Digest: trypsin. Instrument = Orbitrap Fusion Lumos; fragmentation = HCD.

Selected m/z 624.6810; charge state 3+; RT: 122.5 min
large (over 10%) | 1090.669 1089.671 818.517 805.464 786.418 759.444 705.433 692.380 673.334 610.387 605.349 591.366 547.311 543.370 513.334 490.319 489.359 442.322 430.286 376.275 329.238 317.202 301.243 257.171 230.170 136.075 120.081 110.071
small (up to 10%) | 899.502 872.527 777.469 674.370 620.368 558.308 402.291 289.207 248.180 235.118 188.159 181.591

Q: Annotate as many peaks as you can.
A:
  376.275 y1
  513.334 y2
  257.171 y2(2+)
  610.387 y3
  329.238 b1
  558.308 b3
  673.334 b4
  786.418 b5
  899.502 b6
  301.243 a1
  110.071 imm H
  120.081 imm F
  230.170 intact tag

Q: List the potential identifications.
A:
1. [TMT6plex]-VNDDLISEFPHK[TMT6plex] (99%)

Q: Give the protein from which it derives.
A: Discs large MAGUK scaffold protein 3 (DLG3, F1RTL4), residues 672 to 683 (not unique: other genes encoding it, 6).